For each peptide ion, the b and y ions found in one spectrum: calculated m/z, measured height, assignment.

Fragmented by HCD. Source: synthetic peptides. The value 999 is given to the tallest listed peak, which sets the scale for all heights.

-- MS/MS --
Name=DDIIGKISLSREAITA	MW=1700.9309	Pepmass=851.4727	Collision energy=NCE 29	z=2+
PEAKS
[191.103 160] y(2)
[231.061 113] b(2)
[304.187 27] y(3)
[344.145 999] b(3)
[457.229 239] b(4)
[504.266 7] y(5)
[514.251 89] b(5)
[594.851 78] y(11)++
[599.843 34] b(11)++
[623.362 206] y(12)++
[642.346 73] b(6)
[660.367 56] y(6)
[664.364 92] b(12)++
[679.904 187] y(13)++
[699.883 395] b(13)++
[736.446 166] y(14)++
[747.400 214] y(7)
[755.430 244] b(7)
[756.425 503] b(14)++
[793.959 92] y(15)++
[806.949 240] b(15)++
[842.462 208] b(8)
[860.484 128] y(8)
[947.516 623] y(9)
[955.546 23] b(9)
[1042.578 23] b(10)
[1060.600 530] y(10)
[1188.695 100] y(11)
[1198.679 16] b(11)
[1245.716 393] y(12)
[1358.800 59] y(13)
[1398.759 22] b(13)
[1511.843 9] b(14)

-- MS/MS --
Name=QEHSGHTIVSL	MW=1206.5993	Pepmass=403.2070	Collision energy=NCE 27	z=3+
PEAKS
[110.071 99] imm. H
[132.102 999] y(1)
[219.134 385] y(2)
[338.644 81] b(6)++
[389.167 613] b(7)++
[445.709 466] b(8)++
[495.244 229] b(9)++
[538.760 142] b(10)++

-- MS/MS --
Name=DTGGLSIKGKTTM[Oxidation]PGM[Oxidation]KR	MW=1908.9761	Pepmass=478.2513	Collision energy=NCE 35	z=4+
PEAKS
[175.119 242] y(1)
[217.082 192] b(2)
[302.665 107] y(5)++
[303.214 16] y(2)
[331.125 15] b(4)
[376.183 27] y(6)++
[422.893 31] y(11)+++
[426.707 23] y(7)++
[450.249 16] y(3)
[460.588 21] y(12)+++
[477.231 65] y(8)++
[489.599 239] y(13)+++
[527.293 88] y(14)+++
[546.301 222] y(15)+++
[565.308 999] y(16)+++
[569.789 161] y(10)++
[598.990 46] y(17)+++
[604.324 279] y(5)
[633.836 172] y(11)++
[690.379 52] y(12)++
[733.895 80] y(13)++
[751.359 14] y(6)
[953.454 13] y(8)

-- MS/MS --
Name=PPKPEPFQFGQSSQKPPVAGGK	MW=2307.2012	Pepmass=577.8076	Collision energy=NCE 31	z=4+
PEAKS
[131.081 44] y(3)++
[147.113 195] y(1)
[195.113 42] b(2)
[204.134 67] y(2)
[261.156 118] y(3)
[313.187 310] y(7)++
[323.208 121] b(3)
[323.682 132] b(6)++
[332.193 141] y(4)
[397.216 606] b(7)++
[461.245 354] b(8)++
[484.780 51] y(10)++
[528.296 375] y(11)++
[528.314 375] y(6)
[534.779 105] b(9)++
[549.303 293] b(5)
[563.290 64] b(10)++
[587.309 122] y(17)+++
[592.325 121] y(12)++
[620.836 640] y(13)++
[625.367 883] y(7)
[627.319 35] b(11)++
[646.356 74] b(6)
[662.674 56] y(19)+++
[670.835 69] b(12)++
[683.358 106] b(19)+++
[694.370 999] y(14)++
[714.351 95] b(13)++
[737.723 151] y(21)+++
[753.462 82] y(8)
[758.399 320] y(15)++
[778.381 75] b(14)++
[793.424 137] b(7)
[831.934 63] y(16)++
[842.428 81] b(15)++
[880.460 99] y(17)++
[921.483 99] b(8)
[968.552 53] y(10)
[993.508 156] y(19)++
[1055.584 61] y(11)

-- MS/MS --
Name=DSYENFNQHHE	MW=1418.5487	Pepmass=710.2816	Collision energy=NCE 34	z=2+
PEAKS
[148.060 80] y(1)
[203.066 350] b(2)
[285.119 999] y(2)
[332.644 26] y(5)++
[366.130 241] b(3)
[406.178 79] y(6)++
[422.178 941] y(3)
[463.199 166] y(7)++
[495.172 179] b(4)
[527.720 138] y(8)++
[550.237 192] y(4)
[609.252 216] y(9)++
[652.768 54] y(10)++
[664.280 660] y(5)
[756.284 59] b(6)
[811.348 469] y(6)
[925.391 671] y(7)
[1054.434 343] y(8)
[1217.497 63] y(9)

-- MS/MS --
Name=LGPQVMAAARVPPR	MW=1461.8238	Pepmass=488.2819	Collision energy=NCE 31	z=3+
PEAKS
[171.113 78] b(2)
[175.119 50] y(1)
[369.224 59] y(3)
[383.738 13] y(7)++
[419.256 117] y(8)++
[484.777 495] y(9)++
[534.311 999] y(10)++
[598.340 819] y(11)++
[646.866 374] y(12)++
[675.377 628] y(13)++

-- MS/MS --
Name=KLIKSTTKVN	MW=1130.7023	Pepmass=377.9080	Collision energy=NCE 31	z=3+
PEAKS
[133.061 999] y(1)
[232.129 194] y(2)
[242.186 406] b(2)
[281.663 48] y(5)++
[285.702 22] b(5)++
[325.179 22] y(6)++
[355.270 297] b(3)
[360.224 428] y(3)
[386.750 65] b(7)++
[389.227 521] y(7)++
[445.769 224] y(8)++
[450.797 87] b(8)++
[461.272 443] y(4)
[483.365 101] b(4)
[500.332 45] b(9)++
[502.311 348] y(9)++
[562.320 232] y(5)
[649.352 441] y(6)
[772.493 115] b(7)
[777.446 293] y(7)
[890.531 23] y(8)

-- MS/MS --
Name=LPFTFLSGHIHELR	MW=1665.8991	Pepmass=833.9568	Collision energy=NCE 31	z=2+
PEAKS
[175.119 616] y(1)
[211.144 271] b(2)
[288.203 350] y(2)
[358.213 87] b(3)
[417.246 123] y(3)
[459.260 139] b(4)
[531.296 60] y(9)++
[554.305 389] y(4)
[604.830 120] y(10)++
[606.329 195] b(5)
[655.354 283] y(11)++
[667.389 152] y(5)
[728.888 165] y(12)++
[777.415 874] y(13)++
[804.448 235] y(6)
[861.469 474] y(7)
[948.501 999] y(8)
[1000.525 122] b(9)
[1061.585 709] y(9)
[1113.609 95] b(10)
[1208.653 502] y(10)
[1250.668 238] b(11)
[1309.701 417] y(11)
[1379.711 58] b(12)
[1456.770 366] y(12)
[1492.795 46] b(13)

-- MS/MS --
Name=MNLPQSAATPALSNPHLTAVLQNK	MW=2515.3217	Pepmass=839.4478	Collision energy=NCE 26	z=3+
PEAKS
[246.091 999] b(2)
[261.156 87] y(2)
[359.175 317] b(3)
[661.365 96] y(12)++
[773.452 113] y(7)
[801.952 678] y(15)++
[852.476 198] y(16)++
[887.994 342] y(17)++
[923.513 334] y(18)++
[967.029 425] y(19)++
[1023.595 92] y(9)
[1079.584 876] y(21)++
[1120.647 135] y(10)
[1321.722 92] y(12)
[1602.896 230] y(15)

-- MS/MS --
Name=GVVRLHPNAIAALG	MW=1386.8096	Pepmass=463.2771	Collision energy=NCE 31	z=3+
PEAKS
[189.123 128] y(2)
[437.256 292] b(8)++
[472.775 999] b(9)++
[515.319 315] y(6)
[525.351 13] b(5)
[529.317 537] b(10)++
[564.835 989] b(11)++
[600.354 288] b(12)++
[662.410 232] b(6)
[759.462 6] b(7)
[873.505 12] b(8)
[944.542 21] b(9)
[1199.701 6] b(12)

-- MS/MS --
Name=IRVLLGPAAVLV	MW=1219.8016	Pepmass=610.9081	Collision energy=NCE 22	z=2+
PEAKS
[118.086 14] y(1)
[231.170 450] y(2)
[270.192 8] b(2)
[330.239 42] y(3)
[369.261 5] b(3)
[375.255 3] b(7)++
[401.276 12] y(4)
[410.774 49] b(8)++
[446.292 514] b(9)++
[482.345 50] b(4)
[495.827 999] b(10)++
[552.369 496] b(11)++
[569.366 11] y(6)
[595.429 57] b(5)
[626.387 32] y(7)
[652.450 19] b(6)
[739.471 11] y(8)
[820.540 32] b(8)
[852.555 2] y(9)
[891.577 198] b(9)
[951.624 5] y(10)
[990.646 503] b(10)
[1103.730 25] b(11)